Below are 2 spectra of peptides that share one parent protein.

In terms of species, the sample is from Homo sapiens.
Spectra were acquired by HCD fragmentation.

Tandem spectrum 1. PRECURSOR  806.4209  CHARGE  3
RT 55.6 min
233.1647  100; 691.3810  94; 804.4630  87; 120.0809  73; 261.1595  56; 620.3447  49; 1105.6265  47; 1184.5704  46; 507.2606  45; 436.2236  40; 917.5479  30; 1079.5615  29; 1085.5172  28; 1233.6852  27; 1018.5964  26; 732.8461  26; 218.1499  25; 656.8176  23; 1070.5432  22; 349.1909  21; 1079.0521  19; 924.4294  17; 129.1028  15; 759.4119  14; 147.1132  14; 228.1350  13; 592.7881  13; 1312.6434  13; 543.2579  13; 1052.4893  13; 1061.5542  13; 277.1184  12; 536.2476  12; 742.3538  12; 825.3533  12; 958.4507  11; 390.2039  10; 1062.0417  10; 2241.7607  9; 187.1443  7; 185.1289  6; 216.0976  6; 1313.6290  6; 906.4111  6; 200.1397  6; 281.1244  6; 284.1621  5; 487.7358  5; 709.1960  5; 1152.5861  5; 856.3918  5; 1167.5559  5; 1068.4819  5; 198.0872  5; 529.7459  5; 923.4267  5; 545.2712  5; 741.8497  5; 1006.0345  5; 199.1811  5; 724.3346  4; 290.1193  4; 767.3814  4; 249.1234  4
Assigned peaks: 120.08: immonium F | 129.10: y1-18 | 147.11: y1 | 185.13: internal LA | 198.09: internal NT-18 | 200.14: y2-18 | 216.10: internal NT | 218.15: y2 | 228.14: internal QV | 233.16: a2 | 249.12: internal FE-28 | 261.16: b2 | 277.12: internal FE | 290.12: internal ASM | 349.19: y3 | 390.20: b3 | 436.22: y4 | 507.26: y5 | 543.26: b9^2+ | 592.79: b10^2+ | 620.34: y6 | 656.82: b11^2+ | 691.38: y7 | 741.85: b13-18^2+ | 804.46: y8 | 856.39: b7 | 917.55: y9 | 1018.60: y10 | 1068.48: b9-17 | 1070.54: y20-17^2+ | 1079.05: y20^2+ | 1079.56: y20^2+ 13C | 1105.63: y11 | 1152.59: y21^2+ | 1167.56: b10-17 | 1184.57: b10 | 1233.69: y12
Shortlist:
* LFENTNHTQVQSTLLALASMAK - 99%

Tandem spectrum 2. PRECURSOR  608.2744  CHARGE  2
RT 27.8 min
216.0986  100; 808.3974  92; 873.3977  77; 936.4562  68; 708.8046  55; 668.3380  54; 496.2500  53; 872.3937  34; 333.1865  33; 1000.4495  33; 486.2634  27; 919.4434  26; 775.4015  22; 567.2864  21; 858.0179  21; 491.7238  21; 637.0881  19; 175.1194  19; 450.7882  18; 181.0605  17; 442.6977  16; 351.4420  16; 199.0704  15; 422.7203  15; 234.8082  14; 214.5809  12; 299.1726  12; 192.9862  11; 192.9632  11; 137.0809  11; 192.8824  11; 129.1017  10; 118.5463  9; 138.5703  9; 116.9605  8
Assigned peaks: 175.12: y1 | 199.07: b2-17 | 216.10: b2 | 333.19: y3 | 491.72: y9-18^2+ | 496.25: y4 | 567.29: y5 | 668.34: y6 | 808.40: y8-64 | 872.39: y8 | 936.46: y9-64 | 1000.45: y9
Shortlist:
* SQQGM(ox)TAYGTR - 99%

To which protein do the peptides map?
Calponin-1 (CNN1, P51911).

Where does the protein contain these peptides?
LFENTNHTQVQSTLLALASMAK (111-132), SQQGMTAYGTR (175-185).

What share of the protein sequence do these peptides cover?
33 of the 297 residues, or 11%.